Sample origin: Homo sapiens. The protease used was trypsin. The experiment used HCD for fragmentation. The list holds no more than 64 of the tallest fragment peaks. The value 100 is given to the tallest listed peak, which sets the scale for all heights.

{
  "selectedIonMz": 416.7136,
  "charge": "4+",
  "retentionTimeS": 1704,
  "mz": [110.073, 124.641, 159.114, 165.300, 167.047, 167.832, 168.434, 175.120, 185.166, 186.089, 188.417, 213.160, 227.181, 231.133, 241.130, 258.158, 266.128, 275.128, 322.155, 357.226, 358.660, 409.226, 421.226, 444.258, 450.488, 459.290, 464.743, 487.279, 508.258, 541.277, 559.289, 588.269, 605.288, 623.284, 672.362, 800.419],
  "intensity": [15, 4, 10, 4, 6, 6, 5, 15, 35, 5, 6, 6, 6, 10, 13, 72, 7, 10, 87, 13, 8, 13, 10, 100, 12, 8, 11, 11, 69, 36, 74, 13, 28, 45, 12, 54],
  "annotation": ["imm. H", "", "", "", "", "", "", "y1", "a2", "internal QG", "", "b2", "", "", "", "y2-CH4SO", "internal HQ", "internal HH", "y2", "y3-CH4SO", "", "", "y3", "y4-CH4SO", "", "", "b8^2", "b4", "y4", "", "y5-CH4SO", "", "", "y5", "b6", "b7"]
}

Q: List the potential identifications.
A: VLHHQGQQLDSVM(ox)R (99%)

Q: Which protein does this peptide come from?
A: Synaptosomal-associated protein 47 (SNAP47, Q5SQN1), residues 184 to 197.

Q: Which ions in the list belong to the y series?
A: y1, y2, y3, y4 and y5.

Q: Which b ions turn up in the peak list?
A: b2, b4, b6, b7 and b8.

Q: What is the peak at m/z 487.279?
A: m/z 487.279 is identified as b4, representing the first 4 residues (VLHH), charge 1+.